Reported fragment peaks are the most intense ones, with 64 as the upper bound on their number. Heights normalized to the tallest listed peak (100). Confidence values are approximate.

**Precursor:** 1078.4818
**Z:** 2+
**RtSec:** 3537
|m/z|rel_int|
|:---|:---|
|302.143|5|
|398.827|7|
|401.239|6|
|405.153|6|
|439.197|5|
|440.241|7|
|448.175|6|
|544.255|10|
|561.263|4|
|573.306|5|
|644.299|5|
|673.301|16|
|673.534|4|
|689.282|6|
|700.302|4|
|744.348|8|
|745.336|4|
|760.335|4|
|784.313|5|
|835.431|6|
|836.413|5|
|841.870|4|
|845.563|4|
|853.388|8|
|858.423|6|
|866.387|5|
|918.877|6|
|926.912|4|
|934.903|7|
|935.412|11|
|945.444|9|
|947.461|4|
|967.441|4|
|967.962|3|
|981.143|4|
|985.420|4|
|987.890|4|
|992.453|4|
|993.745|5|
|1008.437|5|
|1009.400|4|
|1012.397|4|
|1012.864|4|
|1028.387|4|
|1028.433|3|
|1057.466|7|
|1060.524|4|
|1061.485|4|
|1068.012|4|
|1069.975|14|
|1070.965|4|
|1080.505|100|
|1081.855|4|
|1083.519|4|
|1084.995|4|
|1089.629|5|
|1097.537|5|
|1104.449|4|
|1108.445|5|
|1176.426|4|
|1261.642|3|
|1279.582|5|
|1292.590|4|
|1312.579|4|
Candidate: TSVLC(cam)TDSYNASLAAYHPW
Confidence: highly likely, 90%
Modified residues: carbamidomethylation on C5
Monoisotopic mass: 2154.9681 Da
Backbone bonds with an ion: 7 of 18
Specificity: one end was not made by the enzyme
Order not shown by the fragments: T1-V3, T6-S8, Y9-A14, A15-Y16, P18-W19
Labelled peaks:
y2: 302.143
y3: 439.197
y5: 673.301
y11: 1292.590
y16^2+: 934.903
b4: 401.239
b5: 561.263
b6-H2O: 644.299
b18-H2O^2+: 967.441
parent-NH3^2+: 1069.975
y16^2+ isotope: 935.412

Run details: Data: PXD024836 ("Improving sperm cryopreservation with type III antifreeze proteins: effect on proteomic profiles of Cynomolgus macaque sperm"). Sample details: organism: Macaca fascicularis; material: sperm. Enzyme: trypsin. Acquisition was done on timsTOF Pro.